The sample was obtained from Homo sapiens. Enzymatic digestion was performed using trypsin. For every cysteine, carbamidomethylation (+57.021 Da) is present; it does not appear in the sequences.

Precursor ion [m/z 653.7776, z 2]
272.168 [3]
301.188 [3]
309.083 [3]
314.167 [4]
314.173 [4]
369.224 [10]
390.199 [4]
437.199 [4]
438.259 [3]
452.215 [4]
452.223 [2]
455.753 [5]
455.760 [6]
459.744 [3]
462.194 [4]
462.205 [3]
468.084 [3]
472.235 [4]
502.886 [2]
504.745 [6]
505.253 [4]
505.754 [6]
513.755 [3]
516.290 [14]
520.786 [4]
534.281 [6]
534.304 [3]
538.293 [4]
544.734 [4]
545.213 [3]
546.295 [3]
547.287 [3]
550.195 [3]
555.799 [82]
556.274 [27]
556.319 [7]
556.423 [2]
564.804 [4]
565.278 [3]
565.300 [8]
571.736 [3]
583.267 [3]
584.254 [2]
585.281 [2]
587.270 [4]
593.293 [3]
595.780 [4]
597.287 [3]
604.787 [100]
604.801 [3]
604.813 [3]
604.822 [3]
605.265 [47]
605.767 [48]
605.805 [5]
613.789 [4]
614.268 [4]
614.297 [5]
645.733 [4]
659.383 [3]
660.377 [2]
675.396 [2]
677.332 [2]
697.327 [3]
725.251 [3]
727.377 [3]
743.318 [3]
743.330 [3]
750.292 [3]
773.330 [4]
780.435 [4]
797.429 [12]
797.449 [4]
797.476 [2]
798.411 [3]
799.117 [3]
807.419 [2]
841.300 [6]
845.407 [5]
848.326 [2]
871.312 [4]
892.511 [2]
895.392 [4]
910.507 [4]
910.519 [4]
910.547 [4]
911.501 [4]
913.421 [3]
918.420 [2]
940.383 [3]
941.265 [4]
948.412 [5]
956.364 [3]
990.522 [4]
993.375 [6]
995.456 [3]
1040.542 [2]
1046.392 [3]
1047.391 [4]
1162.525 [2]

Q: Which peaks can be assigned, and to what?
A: 390.199 (y3 +ENK), 546.295 (y4 +R), 659.383 (y5 +I), 993.375 (y7 +S(+79.97)S(+79.97)), 314.173 (b3 +AEI), 1046.392 (b8), 895.392 (y7-H3PO4), 504.745 (y8-H3PO4++), 544.734 (y8-H2O++), 545.213 (y8-NH3++), 550.195 (b5-H3PO4), 948.412 (b8-H3PO4), 604.787 (precursor-H3PO4++), 1047.391 (b8 13C)

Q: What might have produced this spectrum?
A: AEIS(+79.97)S(+79.97)IRENK [99%]

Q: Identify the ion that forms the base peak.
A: At m/z 604.787: precursor-H3PO4++, corresponding to the whole peptide after loss of phosphoric acid.

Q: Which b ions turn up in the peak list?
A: b3 and b8.

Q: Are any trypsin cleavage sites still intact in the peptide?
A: After R7; 1 in total.

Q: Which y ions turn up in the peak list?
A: y3, y4, y5 and y7.